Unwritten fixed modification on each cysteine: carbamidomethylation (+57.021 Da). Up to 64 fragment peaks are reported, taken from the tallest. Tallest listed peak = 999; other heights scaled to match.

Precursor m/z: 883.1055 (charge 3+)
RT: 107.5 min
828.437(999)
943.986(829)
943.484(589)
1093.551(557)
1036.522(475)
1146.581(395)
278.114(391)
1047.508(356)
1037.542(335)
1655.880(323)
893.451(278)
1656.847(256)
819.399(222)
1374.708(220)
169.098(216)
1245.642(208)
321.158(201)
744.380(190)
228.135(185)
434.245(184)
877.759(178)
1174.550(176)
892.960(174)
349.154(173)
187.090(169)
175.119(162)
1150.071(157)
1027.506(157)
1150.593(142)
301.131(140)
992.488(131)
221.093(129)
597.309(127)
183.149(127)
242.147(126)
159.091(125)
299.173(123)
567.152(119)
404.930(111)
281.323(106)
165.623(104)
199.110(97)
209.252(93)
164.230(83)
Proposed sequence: GYGALNWTEPALEVVEVCRPCVK
How sure: 99%
PTMs: only the fixed ones; Formula: C117H183N31O35S2; Calculated monoisotopic mass: 2646.2934 Da; Precursor error: +0.5 ppm; Bond coverage: 14 of 22; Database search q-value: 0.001; Observed mass: 2646.295 Da; Order not shown by the fragments: G1-Y2, P10-A11, E16-V17, C18-K23
Ions assigned:
828.437(999) y14^2
943.986(829) y16^2+i
943.484(589) y16^2
1093.551(557) y18^2
1036.522(475) y17^2
1146.581(395) y9
278.114(391) b3
1047.508(356) y8
1037.542(335) none
1655.880(323) y14
893.451(278) none
1656.847(256) none
819.399(222) y6
1374.708(220) y11
169.098(216) int. PA
1245.642(208) y10
321.158(201) a4
744.380(190) y12^2
228.135(185) int. LN
434.245(184) none
877.759(178) none
1174.550(176) none
892.960(174) y15^2
349.154(173) b4
187.090(169) none
175.119(162) none
1150.071(157) y19^2
1027.506(157) y17-H2O^2
1150.593(142) none
301.131(140) int. NW
992.488(131) none
221.093(129) b2
597.309(127) none
183.149(127) none
242.147(126) none
159.091(125) imm W
299.173(123) int. ALN
567.152(119) none
404.930(111) none
281.323(106) none
165.623(104) none
199.110(97) none
209.252(93) none
164.230(83) none

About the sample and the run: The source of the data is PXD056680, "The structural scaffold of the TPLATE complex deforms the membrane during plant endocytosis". Taxon: Arabidopsis thaliana. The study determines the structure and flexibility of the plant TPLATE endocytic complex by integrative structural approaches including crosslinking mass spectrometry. Digestion enzyme: trypsin.